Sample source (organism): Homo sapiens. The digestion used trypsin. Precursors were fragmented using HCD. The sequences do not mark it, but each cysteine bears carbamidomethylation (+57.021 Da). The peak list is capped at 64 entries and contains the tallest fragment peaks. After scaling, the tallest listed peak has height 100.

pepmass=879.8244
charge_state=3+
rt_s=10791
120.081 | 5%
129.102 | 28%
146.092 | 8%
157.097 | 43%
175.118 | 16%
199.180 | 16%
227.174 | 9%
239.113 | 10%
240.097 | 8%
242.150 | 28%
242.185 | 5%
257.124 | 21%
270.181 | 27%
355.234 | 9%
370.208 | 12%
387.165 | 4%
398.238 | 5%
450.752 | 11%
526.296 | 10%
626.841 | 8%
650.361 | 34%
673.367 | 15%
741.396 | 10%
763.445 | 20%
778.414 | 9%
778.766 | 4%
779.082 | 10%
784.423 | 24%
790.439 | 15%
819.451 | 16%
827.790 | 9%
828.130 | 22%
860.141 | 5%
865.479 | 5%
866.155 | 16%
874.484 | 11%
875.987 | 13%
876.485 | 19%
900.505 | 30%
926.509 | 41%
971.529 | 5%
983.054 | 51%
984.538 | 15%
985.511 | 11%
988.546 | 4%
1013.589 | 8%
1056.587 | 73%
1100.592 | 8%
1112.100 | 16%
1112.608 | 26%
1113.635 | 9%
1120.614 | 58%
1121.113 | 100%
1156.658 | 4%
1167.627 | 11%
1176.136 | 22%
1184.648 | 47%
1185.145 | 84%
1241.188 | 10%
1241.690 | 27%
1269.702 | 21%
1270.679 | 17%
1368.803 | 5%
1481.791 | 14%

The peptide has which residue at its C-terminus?
The residue is arginine (R).

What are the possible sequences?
{"[+43.0058]-LIQQFLTLRPDQQLHIFNTLR": "99%"}

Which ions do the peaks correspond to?
1121.11 (y18(2+) iso1), 1185.15 (y19(2+) iso1), 1056.59 (y17(2+)), 1120.61 (y18(2+)), 983.05 (y16(2+)), 1184.65 (y19(2+)), 157.10 (b1), 926.51 (y15(2+)), 650.36 (y5), 900.51 (y7), 242.15 (internal IQ), 129.10 (a1), 1241.69 (y20(2+) iso1), 270.18 (b2), 1112.61 (y18-17(2+) iso1), 828.13 (y20(3+) iso1), 1176.14 (y19-17(2+)), 1269.70 (y10), 257.12 (internal QQ), 763.45 (y6), 876.49 (y14(2+) iso1), 175.12 (y1), 1112.10 (y18-17(2+)), 819.45 (y13(2+)), 673.37 (b5), 1481.79 (y12), 875.99 (y14(2+)), 370.21 (internal IQQ), 450.75 (y7(2+)), 1241.19 (y20(2+)), 741.40 (y12(2+)), 526.30 (b4), 827.79 (y20(3+)), 1013.59 (y8), 626.84 (y10-17(2+)), 120.08 (immonium F), 398.24 (b3), 242.19 (a2)